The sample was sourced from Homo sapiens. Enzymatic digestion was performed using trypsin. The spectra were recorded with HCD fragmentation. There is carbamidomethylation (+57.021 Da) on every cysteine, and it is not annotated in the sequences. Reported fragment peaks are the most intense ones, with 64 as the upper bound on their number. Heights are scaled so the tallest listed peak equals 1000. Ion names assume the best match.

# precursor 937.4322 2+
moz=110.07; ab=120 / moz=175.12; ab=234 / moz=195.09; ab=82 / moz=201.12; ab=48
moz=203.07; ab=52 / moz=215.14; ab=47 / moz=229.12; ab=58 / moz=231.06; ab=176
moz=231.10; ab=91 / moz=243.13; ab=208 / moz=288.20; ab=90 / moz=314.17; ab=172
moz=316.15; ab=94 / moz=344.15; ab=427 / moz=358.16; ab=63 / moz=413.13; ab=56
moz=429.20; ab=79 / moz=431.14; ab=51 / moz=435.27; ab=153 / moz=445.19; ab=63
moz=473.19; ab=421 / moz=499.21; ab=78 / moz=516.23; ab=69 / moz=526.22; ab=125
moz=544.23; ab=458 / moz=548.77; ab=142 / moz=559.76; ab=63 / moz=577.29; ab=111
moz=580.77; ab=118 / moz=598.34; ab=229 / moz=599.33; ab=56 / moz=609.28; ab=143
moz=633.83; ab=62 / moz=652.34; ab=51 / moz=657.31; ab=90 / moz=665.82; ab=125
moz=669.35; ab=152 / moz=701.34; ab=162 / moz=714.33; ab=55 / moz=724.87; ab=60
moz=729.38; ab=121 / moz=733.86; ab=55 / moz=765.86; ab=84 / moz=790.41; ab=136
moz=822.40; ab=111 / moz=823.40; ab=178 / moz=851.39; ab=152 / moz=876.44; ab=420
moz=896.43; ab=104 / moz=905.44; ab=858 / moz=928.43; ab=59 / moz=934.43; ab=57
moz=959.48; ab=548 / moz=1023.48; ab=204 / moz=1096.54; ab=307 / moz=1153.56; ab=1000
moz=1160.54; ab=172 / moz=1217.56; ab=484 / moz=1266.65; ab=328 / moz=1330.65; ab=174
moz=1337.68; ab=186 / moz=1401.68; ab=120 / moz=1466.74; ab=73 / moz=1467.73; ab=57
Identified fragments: imm(H) 110.07, y1 175.12, internal GH 195.09, internal DL-CO 201.12, a2 203.07, internal LE-CO 215.14, internal DL 229.12, b2 231.06, internal LE 243.13, y2 288.20, internal LEA 314.17, a3 316.15, b3 344.15, internal DLE 358.16, internal DLEA 429.20, y3 435.27, a4 445.19, b4 473.19, a5 516.23, b5-H2O 526.22, b5 544.23, y8-CH4SO 2+ 548.77, y9-CH4SO 2+ 577.29, y8 2+ 580.77, y4 598.34, y9 2+ 609.28, y10-CH4SO 2+ 633.83, b6 657.31, y10 2+ 665.82, y11-CH4SO 2+ 669.35, y11 2+ 701.34, b7 714.33, y5 729.38, y12-CH4SO 2+ 733.86, y12 2+ 765.86, y13-CH4SO 2+ 790.41, y13 2+ 822.40, a8 823.40, b8 851.39, y6 876.44, precursor-CH4SO 2+ 905.44, precursor-H2O 2+ 928.43, b9-CH4SO 934.43, y7-CH4SO 959.48, y7 1023.48, y8-CH4SO 1096.54, y9-CH4SO 1153.56, y8 1160.54, y9 1217.56, y10-CH4SO 1266.65, y10 1330.65, y11-CH4SO 1337.68, y11 1401.68
Ranked matches:
* DDLEALGHM[Oxidation]FMYFLR | firm
Modifications: oxidation on M9
Formula: C85H124N20O24S2
Monoisotopic mass: 1872.8539 Da
Error: -2.1 ppm
Explained intensity: 93%
Bonds covered: 13 of 14